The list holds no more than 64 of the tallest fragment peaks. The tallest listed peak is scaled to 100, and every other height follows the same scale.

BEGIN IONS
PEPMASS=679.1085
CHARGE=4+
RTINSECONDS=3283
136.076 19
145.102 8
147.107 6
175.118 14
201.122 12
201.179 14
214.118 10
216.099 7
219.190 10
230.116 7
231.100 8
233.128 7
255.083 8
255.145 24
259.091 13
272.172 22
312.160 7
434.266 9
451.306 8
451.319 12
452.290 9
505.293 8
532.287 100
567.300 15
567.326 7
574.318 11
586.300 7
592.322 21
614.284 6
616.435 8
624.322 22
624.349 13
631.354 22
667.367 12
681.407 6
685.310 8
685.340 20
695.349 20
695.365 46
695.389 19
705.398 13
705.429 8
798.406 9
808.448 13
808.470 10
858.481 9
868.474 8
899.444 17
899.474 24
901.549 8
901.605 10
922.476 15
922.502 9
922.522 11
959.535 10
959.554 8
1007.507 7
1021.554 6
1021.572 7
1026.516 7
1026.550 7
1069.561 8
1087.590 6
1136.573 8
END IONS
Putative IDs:
1. [iTRAQ8plex]-FDGAINVDITEFQTNLVPYPR (0.99)
Monoisotopic mass: 2712.4066 Da | Error: -0.6 ppm | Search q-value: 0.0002 | Taxon: Arachis hypogaea | Neutral mass: 2712.405 Da | Residues whose order the peaks leave open: F1-D2, I9-F12, N15-L16, P18-Y19
Matched peaks: y1 at 175.12, y2 at 272.17, y4 at 532.29, y5 at 631.35, y7 at 858.48, y8 at 959.54, y9 at 1087.59, b2 at 567.30, b3 at 624.32, b4 at 695.37, b5 at 808.45, b6 at 922.50, b7 at 1021.55, b8 at 1136.57, y2-17 at 255.15, y9-18 at 1069.56, a4 at 667.37, internal-NV at 214.12, internal-TN at 216.10, imm(Y) at 136.08

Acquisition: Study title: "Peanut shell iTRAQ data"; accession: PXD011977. The sample was sourced from Arachis hypogaea. Protease for the digest: trypsin. The spectra were recorded on TripleTOF 5600.